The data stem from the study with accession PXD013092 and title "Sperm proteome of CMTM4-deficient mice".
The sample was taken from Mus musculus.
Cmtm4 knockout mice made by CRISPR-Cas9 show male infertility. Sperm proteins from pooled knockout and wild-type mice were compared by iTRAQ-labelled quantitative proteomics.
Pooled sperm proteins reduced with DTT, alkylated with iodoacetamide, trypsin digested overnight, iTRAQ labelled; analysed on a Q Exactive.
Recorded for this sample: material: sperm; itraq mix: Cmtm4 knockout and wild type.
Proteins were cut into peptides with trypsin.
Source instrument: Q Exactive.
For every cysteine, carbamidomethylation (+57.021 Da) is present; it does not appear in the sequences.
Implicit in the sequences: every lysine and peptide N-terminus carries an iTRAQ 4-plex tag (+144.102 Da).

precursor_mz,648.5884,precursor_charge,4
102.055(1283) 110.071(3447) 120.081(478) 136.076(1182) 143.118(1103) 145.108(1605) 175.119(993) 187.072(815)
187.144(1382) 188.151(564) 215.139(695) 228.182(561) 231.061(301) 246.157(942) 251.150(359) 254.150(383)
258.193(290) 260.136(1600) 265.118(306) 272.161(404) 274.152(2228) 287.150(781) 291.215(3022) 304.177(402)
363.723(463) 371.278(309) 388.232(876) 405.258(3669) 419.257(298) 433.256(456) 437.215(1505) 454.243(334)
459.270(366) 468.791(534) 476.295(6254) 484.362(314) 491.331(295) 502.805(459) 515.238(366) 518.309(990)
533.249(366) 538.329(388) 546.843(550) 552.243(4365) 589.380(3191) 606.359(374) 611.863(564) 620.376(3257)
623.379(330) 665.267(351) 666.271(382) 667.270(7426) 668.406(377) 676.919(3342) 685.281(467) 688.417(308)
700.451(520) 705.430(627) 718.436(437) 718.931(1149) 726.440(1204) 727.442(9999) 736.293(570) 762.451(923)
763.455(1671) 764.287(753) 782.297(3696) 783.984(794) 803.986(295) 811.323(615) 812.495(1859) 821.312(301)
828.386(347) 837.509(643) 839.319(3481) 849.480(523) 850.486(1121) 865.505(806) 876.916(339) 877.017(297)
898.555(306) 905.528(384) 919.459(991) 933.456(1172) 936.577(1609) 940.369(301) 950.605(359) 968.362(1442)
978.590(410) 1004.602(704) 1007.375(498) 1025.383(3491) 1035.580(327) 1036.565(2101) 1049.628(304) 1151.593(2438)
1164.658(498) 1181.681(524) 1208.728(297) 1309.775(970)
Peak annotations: 291.215: y1 +K | 405.258: y2 +N | 476.295: y3 +A | 589.380: y4 +L | 726.440: y5 +H | 363.723: y5^2+ | 936.577: y7 +PL | 468.791: y7^2+ | 546.843: y8^2+ +R | 620.376: y9^2+ +F | 676.919: y10^2+ +I | 727.442: y11^2+ +T | 783.984: y12^2+ +I | 812.495: y13^2+ +G | 877.017: y14^2+ +E | 905.528: y15^2+ +G | 274.152: b1 +E | 437.215: b2 +Y | 552.243: b3 +D | 667.270: b4 +D | 782.297: b5 +N[+0.9840] | 839.319: b6 +G | 968.362: b7 +E | 1025.383: b8 +G | 828.386: b13^2+ | 876.916: b14^2+ +P | 933.456: b15^2+ +L | 388.232: y2-NH3 | 459.270: y3-NH3 | 538.329: y8-NH3^2+ | 611.863: y9-NH3^2+ | 668.406: y10-NH3^2+ | 718.436: y11-H2O^2+ | 718.931: y11-NH3^2+ | 803.986: y13-NH3^2+ | 764.287: b5-H2O | 821.312: b6-H2O | 1007.375: b8-H2O | 246.157: a1 | 811.323: a6 | 940.369: a7 | 187.072: internal GE | 187.144: internal IT-CO | 215.139: internal IT | 231.061: internal DD | 251.150: internal LH | 254.150: internal GIT-H2O | 272.161: internal GIT | 304.177: internal FR | 518.309: internal TIFR | 102.055: imm. E | 110.071: imm. H | 120.081: imm. F | 136.076: imm. Y | 145.108: tag ion
Top candidate: EYDDN[+0.9840]GEGITIFRPLHLANK
Certainty: confident
Chemical formula: C110[13C]6H179N29[15N]2O36
Theoretical neutral mass: 2590.3271 Da
Mass error: -1.0 ppm
Bonds covered: 19 of 19
Source protein: Protein disulfide-isomerase A3 (Pdia3, P27773)
Observed mass: 2590.324 Da